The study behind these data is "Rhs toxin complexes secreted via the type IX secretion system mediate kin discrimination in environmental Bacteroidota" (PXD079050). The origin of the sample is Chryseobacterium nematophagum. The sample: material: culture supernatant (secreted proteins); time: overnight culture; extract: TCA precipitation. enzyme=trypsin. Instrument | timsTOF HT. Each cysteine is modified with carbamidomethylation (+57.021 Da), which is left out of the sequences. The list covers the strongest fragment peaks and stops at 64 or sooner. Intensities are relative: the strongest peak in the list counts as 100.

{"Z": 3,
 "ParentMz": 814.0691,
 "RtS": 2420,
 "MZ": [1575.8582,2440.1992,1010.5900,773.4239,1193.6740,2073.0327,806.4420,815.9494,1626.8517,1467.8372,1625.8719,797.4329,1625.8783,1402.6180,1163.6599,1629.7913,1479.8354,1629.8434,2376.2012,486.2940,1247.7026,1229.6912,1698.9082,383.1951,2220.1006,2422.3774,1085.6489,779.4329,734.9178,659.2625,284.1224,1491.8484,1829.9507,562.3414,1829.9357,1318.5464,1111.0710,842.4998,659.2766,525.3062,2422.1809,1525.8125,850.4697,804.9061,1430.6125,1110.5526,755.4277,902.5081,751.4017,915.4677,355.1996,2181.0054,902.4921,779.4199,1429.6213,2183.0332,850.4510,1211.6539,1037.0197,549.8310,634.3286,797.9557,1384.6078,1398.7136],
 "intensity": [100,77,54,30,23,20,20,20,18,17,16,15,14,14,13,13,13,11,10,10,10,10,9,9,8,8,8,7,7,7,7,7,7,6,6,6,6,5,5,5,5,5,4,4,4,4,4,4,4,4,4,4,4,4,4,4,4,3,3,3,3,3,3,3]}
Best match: GYFDQMGQKM(+15.99)DIPADKIPELK [85%]; alternatively GYFDQM(+15.99)GQKMDIPADKIPELK [5%]
Modifications: oxidation on M10
Molecular formula: C108H170N26O34S2
Error: +1.7 ppm
Bond coverage: 9 of 20
Precursor neutral mass: 2439.185 Da
Order not fixed by the main ion series: G1-Y2, D4-Q5, G7-D11, P13-A14, D15-I17, P18-E19, L20-K21
Peak assignments (top candidate): 2440.20 [precursor]; 1010.59 [y9]; 2073.03 [y18]; 1402.62 [a12]; 486.29 [y4]; 1698.91 [y15]; 2220.10 [y19]; 659.26 [b11++]; 1829.95 [y16]; 562.34 [y10++]; 842.50 [y7]; 1430.61 [b12]; 1110.55 [y19++]; 915.47 [y16++]; 2181.01 [b19]; 1037.02 [y18++]